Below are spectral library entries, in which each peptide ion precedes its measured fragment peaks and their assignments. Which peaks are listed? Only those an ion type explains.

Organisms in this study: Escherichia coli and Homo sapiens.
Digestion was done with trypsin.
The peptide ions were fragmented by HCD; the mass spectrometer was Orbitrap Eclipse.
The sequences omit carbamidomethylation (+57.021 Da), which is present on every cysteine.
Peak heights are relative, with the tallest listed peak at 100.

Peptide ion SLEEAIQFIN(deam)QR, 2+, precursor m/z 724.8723
102.055 4 immonium E
120.081 7 immonium F
157.133 5 int AI-CO
173.128 40 a2
175.119 18 y1
185.128 4 int AI
201.123 27 b2
241.082 4 int EE-H2O
242.150 5 int IQ
243.134 5 int LE
244.093 6 int N(deam)Q
259.093 10 int EE
303.178 100 y2
312.119 6 int EEA-H2O
330.130 12 int EEA
330.166 9 b3
357.177 5 int IN(deam)Q
418.205 25 y3
441.199 5 b4-H2O
459.209 8 b4
512.236 9 b5-H2O
530.246 13 b5
531.289 12 y4
678.357 20 y5
789.393 6 y6-NH3
806.415 34 y6
919.498 24 y7
990.534 18 y8
1119.577 15 y9
1248.620 10 y10
Estimated confidence: 0.99

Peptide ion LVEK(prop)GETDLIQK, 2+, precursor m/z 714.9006
129.102 17 y1-H2O
130.086 6 y1-NH3
147.113 16 y1
185.165 75 a2
201.123 5 int VE-CO
213.160 41 b2
229.118 6 int VE
242.150 6 int K(prop)G
257.161 13 y2-H2O
258.145 20 y2-NH3
275.172 25 y2
296.161 31 int EK(prop)-H2O
314.171 21 int EK(prop)
330.166 4 int TDL
342.203 8 b3
353.182 9 int EK(prop)G-H2O
371.193 6 int EK(prop)G
388.256 15 y3
413.240 6 int VEK(prop)
501.340 14 y4
526.324 8 b4
544.304 12 y9++
608.825 11 y10++
616.367 11 y5
658.359 4 y11++
717.415 20 y6
846.458 12 y7
885.467 5 y8-H2O
886.458 4 y8-NH3
903.478 100 y8
928.463 5 b8
1087.599 37 y9
1198.630 12 y10-H2O
1216.641 40 y10
Estimated confidence: 0.90